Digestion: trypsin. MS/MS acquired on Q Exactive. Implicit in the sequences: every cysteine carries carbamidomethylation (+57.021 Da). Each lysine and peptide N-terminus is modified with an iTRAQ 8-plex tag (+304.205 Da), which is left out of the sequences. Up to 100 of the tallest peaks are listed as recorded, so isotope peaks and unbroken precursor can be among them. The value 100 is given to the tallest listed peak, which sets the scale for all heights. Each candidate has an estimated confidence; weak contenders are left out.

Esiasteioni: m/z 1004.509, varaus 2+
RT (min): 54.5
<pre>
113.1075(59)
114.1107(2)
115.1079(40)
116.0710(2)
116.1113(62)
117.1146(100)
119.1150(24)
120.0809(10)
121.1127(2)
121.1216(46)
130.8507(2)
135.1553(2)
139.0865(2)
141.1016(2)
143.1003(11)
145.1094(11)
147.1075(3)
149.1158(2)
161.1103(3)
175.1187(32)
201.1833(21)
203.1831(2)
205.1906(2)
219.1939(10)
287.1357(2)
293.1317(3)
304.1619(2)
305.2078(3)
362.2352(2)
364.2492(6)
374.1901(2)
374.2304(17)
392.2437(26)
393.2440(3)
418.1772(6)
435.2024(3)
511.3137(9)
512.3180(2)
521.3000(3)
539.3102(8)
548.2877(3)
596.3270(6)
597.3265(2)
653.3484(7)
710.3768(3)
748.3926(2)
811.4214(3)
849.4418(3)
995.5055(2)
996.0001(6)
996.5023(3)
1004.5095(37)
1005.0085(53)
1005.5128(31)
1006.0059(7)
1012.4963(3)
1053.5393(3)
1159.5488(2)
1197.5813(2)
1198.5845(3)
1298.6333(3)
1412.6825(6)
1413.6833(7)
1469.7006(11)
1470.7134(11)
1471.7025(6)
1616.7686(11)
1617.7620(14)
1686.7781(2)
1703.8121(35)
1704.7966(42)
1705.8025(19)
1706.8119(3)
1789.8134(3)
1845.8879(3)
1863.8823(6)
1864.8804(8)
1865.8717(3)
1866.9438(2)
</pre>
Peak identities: reporter (113.1075), reporter (114.1107), reporter (115.1079), reporter (116.1113), reporter (117.1146), reporter (119.1150), reporter (121.1127), reporter (121.1216), y1 (175.1187), y2-NH3 (287.1357), y2 (304.1619), a1 (364.2492), b1 (392.2437), b1 isotope (393.2440), y3-NH3 (418.1772), y3 (435.2024), a2 (511.3137), a2 isotope (512.3180), b2-H2O (521.3000), b2 (539.3102), y4 (548.2877), b3 (596.3270), b3 isotope (597.3265), b4 (653.3484), b5 (710.3768), y6 (748.3926), b6 (811.4214), y7 (849.4418), precursor-H2O++ (995.5055), precursor-NH3++ (996.0001), precursor-NH3++ isotope (996.5023), precursor++ (1004.5095), precursor++ isotope (1005.0085), precursor++ 2nd isotope (1005.5128), precursor++ 3rd isotope (1006.0059), b9 (1012.4963), y9 (1053.5393), b10 (1159.5488), y11 (1197.5813), y11 isotope (1198.5845), y12 (1298.6333), y14 (1412.6825), y14 isotope (1413.6833), y15 (1469.7006), y15 isotope (1470.7134), y16 (1616.7686), y16 isotope (1617.7620)
Proposed peptides:
1) SFGGGTGSGFTSLLMER | 99%
Modifications: only the fixed ones | Chemical formula: C80[13C]7H138N23[15N]O28S | Bond coverage: 14 of 16 | Precursor neutral mass: 2007.003 Da | Residues the ladder does not order: G7-S8, S12-L13